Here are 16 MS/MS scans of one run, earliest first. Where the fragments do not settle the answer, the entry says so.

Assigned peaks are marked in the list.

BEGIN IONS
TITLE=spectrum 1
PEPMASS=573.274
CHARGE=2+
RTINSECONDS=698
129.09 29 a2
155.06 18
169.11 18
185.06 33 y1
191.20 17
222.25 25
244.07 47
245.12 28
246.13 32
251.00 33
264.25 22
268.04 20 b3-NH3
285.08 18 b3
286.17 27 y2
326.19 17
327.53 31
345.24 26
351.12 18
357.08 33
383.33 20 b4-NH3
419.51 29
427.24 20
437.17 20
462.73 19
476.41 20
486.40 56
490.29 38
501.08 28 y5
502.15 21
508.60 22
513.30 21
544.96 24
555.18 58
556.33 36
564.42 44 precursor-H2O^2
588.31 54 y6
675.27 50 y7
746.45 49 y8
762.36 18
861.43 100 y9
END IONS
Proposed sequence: VGQDASSAGSTR[+10.0083]
ID confidence: confident, 99%
Runners-up: none in contention
Molecular formula: C37[13C]6H74N12[15N]4O20
Explained intensity: 38%
Bond coverage: 7 of 11
Measured neutral mass: 1144.533 Da

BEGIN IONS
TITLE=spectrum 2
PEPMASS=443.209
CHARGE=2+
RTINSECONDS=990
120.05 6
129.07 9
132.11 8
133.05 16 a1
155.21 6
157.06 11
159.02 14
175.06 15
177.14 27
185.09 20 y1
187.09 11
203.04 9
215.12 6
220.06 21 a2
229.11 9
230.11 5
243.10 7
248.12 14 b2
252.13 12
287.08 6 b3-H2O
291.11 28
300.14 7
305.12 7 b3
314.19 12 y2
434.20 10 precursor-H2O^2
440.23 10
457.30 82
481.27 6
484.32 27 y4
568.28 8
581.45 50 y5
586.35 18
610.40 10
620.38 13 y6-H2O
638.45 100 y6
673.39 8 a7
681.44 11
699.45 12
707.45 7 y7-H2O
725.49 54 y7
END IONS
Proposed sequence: C[+57.0215]SGPGLER[+10.0083]
ID confidence: confident, 99%
Runners-up: none in contention
Molecular formula: C28[13C]6H58N8[15N]4O13S
Explained intensity: 51%
Bond coverage: 6 of 7
Measured neutral mass: 884.403 Da

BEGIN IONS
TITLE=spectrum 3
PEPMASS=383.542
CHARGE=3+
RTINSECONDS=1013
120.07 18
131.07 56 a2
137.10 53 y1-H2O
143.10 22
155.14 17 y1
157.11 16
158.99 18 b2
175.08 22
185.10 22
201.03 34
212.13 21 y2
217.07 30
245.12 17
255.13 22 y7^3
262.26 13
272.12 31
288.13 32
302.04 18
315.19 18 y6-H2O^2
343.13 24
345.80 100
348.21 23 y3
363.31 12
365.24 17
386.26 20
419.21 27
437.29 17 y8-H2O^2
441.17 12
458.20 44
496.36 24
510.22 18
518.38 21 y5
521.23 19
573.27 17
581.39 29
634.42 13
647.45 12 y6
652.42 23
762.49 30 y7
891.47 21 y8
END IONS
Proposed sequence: SAVEDEGLK[+8.0142]GK[+8.0142]
ID confidence: confident, 99%
Runners-up: none in contention
Molecular formula: C35[13C]12H81N9[15N]4O19
Explained intensity: 33%
Bond coverage: 8 of 10
Measured neutral mass: 1147.604 Da

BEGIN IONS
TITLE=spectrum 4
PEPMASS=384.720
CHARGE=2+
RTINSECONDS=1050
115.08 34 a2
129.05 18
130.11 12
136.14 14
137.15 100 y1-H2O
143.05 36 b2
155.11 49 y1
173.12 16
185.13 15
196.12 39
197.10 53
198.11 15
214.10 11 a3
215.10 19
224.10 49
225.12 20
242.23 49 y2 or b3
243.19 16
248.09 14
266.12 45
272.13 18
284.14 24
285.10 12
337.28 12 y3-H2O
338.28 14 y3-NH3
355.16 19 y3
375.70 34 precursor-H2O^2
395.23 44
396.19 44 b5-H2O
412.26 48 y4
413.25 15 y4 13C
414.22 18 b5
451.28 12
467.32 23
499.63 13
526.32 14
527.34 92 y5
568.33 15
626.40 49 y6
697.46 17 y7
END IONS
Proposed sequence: AAVDGLSK[+8.0142]
ID confidence: confident, 99%
Runners-up: none in contention
Molecular formula: C26[13C]6H57N7[15N]2O12
Explained intensity: 55%
Bond coverage: 6 of 7
Measured neutral mass: 767.425 Da

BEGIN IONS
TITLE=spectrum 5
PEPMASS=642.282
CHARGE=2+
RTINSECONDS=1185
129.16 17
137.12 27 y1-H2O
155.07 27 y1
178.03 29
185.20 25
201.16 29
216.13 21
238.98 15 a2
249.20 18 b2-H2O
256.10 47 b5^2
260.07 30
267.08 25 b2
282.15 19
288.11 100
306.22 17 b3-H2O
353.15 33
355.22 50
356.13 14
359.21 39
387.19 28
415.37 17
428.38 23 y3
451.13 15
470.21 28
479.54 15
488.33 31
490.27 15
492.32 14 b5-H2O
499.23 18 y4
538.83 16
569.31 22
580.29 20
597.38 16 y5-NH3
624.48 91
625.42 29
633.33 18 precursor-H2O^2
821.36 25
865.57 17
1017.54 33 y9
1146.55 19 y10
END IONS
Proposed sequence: HEGVSC[+57.0215]DAC[+57.0215]LK[+8.0142]
ID confidence: confident, 99%
Runners-up: none in contention
Molecular formula: C44[13C]6H82N14[15N]2O19S2
Explained intensity: 29%
Bond coverage: 6 of 10
Measured neutral mass: 1282.549 Da

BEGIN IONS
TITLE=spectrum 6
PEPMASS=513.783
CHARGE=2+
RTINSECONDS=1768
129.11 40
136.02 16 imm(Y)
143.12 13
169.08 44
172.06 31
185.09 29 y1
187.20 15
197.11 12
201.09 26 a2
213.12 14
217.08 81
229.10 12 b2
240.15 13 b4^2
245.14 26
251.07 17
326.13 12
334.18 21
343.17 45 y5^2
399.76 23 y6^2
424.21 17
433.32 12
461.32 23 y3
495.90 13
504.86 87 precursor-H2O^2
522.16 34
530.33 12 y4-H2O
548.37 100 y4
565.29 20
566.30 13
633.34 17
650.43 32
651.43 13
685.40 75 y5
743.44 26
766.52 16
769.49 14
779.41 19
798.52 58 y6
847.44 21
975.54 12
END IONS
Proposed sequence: EVLHSYLR[+10.0083]
ID confidence: confident, 99%
Runners-up: none in contention
Molecular formula: C40[13C]6H73N9[15N]4O13
Explained intensity: 46%
Bond coverage: 5 of 7
Measured neutral mass: 1025.551 Da

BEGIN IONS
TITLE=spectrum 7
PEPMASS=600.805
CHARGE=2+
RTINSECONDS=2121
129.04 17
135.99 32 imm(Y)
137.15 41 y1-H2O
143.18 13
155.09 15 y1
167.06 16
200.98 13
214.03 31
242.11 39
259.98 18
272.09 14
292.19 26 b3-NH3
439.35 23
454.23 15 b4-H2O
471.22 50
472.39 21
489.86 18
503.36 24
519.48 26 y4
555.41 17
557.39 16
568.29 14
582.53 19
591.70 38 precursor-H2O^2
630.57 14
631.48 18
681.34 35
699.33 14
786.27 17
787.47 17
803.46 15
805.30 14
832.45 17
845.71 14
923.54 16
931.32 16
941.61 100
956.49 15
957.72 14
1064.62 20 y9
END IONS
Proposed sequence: K[+8.0142]GDYPLFGC[+57.0215]K[+8.0142]
ID confidence: possible, 60%
Runners-up: none in contention
Measured neutral mass: 1199.595 Da

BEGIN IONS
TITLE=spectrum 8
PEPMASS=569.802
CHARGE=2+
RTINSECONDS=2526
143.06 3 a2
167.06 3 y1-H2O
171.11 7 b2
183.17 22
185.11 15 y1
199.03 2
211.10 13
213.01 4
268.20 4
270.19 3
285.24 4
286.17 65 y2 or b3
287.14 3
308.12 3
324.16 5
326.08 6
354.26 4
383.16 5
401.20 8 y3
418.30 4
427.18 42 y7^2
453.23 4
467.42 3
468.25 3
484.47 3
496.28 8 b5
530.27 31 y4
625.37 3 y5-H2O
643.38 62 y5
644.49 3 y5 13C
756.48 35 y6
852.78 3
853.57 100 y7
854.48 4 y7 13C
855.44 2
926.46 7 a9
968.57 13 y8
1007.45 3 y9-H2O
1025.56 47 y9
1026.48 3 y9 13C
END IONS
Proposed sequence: IGDPLLEDTR[+10.0083]
ID confidence: confident, 99%
Runners-up: none in contention
Molecular formula: C42[13C]6H81N9[15N]4O18
Explained intensity: 82%
Bond coverage: 8 of 9
Measured neutral mass: 1137.589 Da

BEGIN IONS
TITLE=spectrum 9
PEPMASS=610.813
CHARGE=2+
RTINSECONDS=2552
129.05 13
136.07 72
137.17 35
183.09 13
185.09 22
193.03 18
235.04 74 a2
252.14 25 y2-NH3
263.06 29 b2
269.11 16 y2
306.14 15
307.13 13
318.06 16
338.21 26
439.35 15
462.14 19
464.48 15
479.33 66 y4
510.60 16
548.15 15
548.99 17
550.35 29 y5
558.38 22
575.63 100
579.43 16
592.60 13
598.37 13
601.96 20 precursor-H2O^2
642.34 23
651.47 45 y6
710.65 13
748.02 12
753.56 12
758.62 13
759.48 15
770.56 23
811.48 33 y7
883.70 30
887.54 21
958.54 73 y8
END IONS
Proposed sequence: YVFC[+57.0215]TAPINK[+8.0142]
ID confidence: confident, 99%
Runners-up: none in contention
Molecular formula: C50[13C]6H85N11[15N]2O15S
Explained intensity: 38%
Bond coverage: 6 of 9
Measured neutral mass: 1219.611 Da

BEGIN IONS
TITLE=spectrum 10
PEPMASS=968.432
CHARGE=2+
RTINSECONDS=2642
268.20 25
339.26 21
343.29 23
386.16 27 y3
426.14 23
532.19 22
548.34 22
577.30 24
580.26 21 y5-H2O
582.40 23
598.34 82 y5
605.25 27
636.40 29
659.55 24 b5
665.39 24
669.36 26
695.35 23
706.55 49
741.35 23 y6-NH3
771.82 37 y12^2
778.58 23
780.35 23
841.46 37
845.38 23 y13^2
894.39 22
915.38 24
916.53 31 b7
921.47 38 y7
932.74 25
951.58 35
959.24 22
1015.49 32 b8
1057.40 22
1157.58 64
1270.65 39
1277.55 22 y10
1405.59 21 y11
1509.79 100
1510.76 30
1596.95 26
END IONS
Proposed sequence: FVFHQEQVYC[+57.0215]PDC[+57.0215]AK[+8.0142]
ID confidence: confident, 99%
Runners-up: none in contention
Molecular formula: C80[13C]6H122N20[15N]2O25S2
Explained intensity: 31%
Bond coverage: 8 of 14
Measured neutral mass: 1934.849 Da

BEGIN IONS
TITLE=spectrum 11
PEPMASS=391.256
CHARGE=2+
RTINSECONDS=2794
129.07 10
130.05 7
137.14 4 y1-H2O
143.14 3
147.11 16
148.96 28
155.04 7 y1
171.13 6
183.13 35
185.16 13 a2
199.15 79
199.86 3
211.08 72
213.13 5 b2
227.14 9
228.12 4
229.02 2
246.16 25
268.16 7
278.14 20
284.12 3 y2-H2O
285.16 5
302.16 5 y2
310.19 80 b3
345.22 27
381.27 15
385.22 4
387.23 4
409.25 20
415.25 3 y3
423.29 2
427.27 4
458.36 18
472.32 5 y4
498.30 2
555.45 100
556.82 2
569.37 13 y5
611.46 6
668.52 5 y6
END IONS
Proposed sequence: LVPGLFK[+8.0142]
ID confidence: confident, 99%
Runners-up: none in contention
Molecular formula: C33[13C]6H64N6[15N]2O8
Explained intensity: 21%
Bond coverage: 6 of 6
Measured neutral mass: 780.497 Da

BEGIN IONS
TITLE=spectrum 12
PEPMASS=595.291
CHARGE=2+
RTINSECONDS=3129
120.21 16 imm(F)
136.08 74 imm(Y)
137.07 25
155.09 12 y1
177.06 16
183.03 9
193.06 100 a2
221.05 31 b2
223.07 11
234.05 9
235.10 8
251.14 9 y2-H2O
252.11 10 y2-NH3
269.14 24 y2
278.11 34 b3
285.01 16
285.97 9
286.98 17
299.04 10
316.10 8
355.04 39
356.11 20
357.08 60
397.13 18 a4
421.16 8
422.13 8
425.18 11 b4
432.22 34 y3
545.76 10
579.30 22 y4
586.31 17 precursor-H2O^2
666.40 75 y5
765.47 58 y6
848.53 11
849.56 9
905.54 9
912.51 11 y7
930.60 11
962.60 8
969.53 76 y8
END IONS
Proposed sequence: GYGFVSFYNK[+8.0142]
ID confidence: confident, 99%
Runners-up: none in contention
Molecular formula: C52[13C]6H76N10[15N]2O15
Explained intensity: 66%
Bond coverage: 8 of 9
Measured neutral mass: 1188.567 Da

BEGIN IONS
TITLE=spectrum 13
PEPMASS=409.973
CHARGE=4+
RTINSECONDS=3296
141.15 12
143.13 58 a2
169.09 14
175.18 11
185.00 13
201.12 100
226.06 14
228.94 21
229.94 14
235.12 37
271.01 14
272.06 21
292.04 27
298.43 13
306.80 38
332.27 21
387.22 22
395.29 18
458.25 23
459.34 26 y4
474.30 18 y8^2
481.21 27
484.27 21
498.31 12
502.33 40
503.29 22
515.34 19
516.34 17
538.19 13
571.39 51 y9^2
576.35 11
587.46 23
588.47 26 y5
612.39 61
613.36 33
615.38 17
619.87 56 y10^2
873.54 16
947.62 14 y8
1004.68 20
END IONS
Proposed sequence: AVDIPH[+57.0215]MDIEALKK
ID confidence: unlikely, 20%
Runners-up: AVDIPHMDIEALK[+57.0215]K (unlikely, 5%)
Positional isomers that this scan does not fully resolve.
Measured neutral mass: 1635.863 Da

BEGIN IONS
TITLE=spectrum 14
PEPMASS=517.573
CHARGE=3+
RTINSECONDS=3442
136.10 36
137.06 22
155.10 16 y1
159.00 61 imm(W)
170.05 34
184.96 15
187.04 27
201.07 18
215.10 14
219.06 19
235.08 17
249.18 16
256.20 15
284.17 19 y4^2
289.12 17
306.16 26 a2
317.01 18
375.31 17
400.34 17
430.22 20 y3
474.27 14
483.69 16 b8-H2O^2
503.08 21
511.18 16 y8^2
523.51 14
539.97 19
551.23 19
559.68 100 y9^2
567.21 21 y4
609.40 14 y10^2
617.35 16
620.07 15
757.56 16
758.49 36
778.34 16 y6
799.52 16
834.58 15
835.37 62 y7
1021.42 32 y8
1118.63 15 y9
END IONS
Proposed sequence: WFVPWGPNHC[+57.0215]DK[+8.0142]
ID confidence: confident, 99%
Runners-up: none in contention
Molecular formula: C67[13C]6H95N17[15N]2O17S
Explained intensity: 46%
Bond coverage: 8 of 11
Measured neutral mass: 1549.697 Da

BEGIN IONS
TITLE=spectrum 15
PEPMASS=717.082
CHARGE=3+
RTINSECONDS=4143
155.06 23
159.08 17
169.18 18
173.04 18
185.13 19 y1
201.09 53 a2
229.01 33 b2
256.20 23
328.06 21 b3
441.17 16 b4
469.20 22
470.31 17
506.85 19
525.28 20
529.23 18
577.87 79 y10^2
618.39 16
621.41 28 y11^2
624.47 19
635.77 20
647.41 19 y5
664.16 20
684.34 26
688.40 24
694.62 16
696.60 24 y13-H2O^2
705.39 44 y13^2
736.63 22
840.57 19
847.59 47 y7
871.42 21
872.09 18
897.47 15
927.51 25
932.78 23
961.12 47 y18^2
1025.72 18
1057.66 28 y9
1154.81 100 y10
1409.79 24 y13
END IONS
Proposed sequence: DIVINANPASPPLSLLVLHR[+10.0083]
ID confidence: confident, 99%
Runners-up: none in contention
Molecular formula: C91[13C]6H163N23[15N]4O27
Explained intensity: 54%
Bond coverage: 10 of 19
Measured neutral mass: 2148.224 Da

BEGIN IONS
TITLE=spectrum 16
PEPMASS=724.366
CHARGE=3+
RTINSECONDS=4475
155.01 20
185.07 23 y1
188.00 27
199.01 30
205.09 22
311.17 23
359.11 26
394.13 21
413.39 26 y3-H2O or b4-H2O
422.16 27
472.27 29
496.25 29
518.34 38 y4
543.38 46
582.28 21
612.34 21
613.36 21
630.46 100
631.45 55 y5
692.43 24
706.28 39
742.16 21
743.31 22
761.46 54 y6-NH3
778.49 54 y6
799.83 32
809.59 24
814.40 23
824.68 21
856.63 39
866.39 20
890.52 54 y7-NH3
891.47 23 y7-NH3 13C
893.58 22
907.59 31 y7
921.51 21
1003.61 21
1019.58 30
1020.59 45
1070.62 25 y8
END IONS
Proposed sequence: ESTITLQQAEYEFLSFVR[+10.0083]
ID confidence: probable, 90%
Runners-up: GNGPLPLGGSGLMEEMSALLAR at M+1 (unlikely, 5%)
More than one peptide fits the precursor and some of the fragments.
Molecular formula: C92[13C]6H149N19[15N]4O32
Explained intensity: 31%
Bond coverage: 6 of 17
Measured neutral mass: 2170.076 Da

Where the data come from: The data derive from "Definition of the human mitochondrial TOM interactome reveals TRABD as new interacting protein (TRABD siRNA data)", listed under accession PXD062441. The analysed material came from Homo sapiens. Sample conditions: strain: HEK293 Flp-In T-REx; material: whole cell lysate; medium: SILAC DMEM high glucose with 10% dialyzed FBS; time: 72 h after siRNA transfection; silac mix: TRABD siRNA versus non-targeting siRNA. Enzyme: trypsin. Measured on Orbitrap Ascend (HCD). Expect fragment mass errors of up to 0.5 m/z.